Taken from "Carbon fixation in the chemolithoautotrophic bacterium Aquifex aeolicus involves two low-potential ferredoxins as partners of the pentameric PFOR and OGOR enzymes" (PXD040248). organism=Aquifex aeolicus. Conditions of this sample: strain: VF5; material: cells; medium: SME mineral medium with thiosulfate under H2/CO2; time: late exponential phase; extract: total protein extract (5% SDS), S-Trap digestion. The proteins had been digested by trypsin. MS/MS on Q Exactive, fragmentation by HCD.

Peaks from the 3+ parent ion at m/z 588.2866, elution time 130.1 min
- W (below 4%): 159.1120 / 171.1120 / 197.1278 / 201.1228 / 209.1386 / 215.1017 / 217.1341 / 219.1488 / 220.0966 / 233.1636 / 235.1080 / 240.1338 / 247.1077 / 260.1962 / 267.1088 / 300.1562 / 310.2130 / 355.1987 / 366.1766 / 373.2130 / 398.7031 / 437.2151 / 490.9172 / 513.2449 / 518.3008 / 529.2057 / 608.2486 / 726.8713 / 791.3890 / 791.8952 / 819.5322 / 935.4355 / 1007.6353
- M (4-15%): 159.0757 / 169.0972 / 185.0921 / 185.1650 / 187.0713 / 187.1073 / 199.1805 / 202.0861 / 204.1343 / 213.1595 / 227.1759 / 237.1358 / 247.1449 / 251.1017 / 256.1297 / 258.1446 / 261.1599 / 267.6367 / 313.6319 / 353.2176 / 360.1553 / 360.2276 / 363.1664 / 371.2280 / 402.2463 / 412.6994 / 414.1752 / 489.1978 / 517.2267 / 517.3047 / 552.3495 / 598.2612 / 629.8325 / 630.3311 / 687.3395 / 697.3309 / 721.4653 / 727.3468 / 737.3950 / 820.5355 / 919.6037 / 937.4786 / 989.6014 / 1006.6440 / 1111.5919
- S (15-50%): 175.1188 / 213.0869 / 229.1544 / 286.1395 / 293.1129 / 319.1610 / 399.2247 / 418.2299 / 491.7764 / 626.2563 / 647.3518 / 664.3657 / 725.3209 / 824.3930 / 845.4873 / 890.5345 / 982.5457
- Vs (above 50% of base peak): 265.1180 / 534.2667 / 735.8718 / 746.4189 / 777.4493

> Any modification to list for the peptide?
No, none.

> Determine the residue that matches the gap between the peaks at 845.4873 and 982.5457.
Observed 137.0584, residue mass 137.0589, matched to histidine (H).

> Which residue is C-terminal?
It is arginine (R).

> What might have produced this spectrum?
* YEPDFEHVVIPFDR | secure

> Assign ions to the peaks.
a2 = 265.1180 | y4 = 534.2667 | y6 = 746.4189 | y12^2+ = 735.8718 | y7 = 845.4873 | int PDFEH = 626.2563 | b2 = 293.1129 | y5 = 647.3518 | y1 = 175.1188 | int PDFEHV = 725.3209 | y8 = 982.5457 | int PD = 213.0869 | y8^2+ = 491.7764 | int EPDF = 489.1978 | int PDF = 360.1553 | int VI-CO = 185.1650 | y11^2+ = 687.3395 | y10^2+ isotope = 630.3311 | int PD-CO = 185.0921 | y10^2+ = 629.8325 | y4^2+ = 267.6367 | int VI = 213.1595 | y9 = 1111.5919 | int FEH = 414.1752 | int HV = 237.1358 | int EH = 267.1088 | y13-H2O^2+ isotope = 791.8952 | y12^3+ = 490.9172 | int VIP = 310.2130 | y13-H2O^2+ = 791.3890 | int HV-CO = 209.1386 | y12-H2O^2+ = 726.8713 | int EHV = 366.1766 | int FEHV = 513.2449 | int DFEH = 529.2057 | y3 = 437.2151